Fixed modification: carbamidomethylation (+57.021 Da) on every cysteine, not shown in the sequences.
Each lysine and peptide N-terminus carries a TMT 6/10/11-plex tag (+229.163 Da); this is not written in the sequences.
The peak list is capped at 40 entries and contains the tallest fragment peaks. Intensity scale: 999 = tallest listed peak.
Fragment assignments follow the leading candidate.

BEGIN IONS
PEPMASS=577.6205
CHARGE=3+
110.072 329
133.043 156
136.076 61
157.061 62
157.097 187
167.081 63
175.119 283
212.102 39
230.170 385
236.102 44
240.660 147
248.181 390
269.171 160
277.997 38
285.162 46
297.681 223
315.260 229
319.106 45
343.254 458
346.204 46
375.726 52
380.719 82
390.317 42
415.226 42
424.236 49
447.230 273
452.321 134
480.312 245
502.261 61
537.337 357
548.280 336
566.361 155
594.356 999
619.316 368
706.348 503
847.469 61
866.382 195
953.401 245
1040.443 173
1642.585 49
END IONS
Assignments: 594.356: b_4 | 706.348: y_7 | 343.254: b_1 | 230.170: cleaved tag | 619.316: y_6 | 537.337: b_3 | 548.280: y_5 | 110.072: imm H | 175.119: y_1 | 447.230: y_4 | 480.312: b_2 | 315.260: a_1 | 297.681: b_4++ | 866.382: y_8 | 1040.443: y_10 | 269.171: b_3++ | 133.043: imm C(cam) | 566.361: a_4 | 240.660: b_2++ | 452.321: a_2 | 380.719: b_6-H2O++ | 847.469: b_7-H2O | 424.236: b_7-H2O++ | 319.106: int. CSA | 212.102: int. GGP
Possible peptides:
1. LHGGPSSCSATGTNR 99%
Mods: only the fixed ones
Molecular formula: C66[13C]4H116N23[15N]O25S
Cleavage: one end was not made by the enzyme
Order taken from the database: G12-N14

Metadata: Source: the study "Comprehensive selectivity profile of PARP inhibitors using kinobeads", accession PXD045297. Taxon: Homo sapiens. Sample conditions: material: lysate mix of HEK293, K-562, HepG2 cells and placenta; method: kinobeads pull-down, TMT labelled. Proteins were digested with trypsin.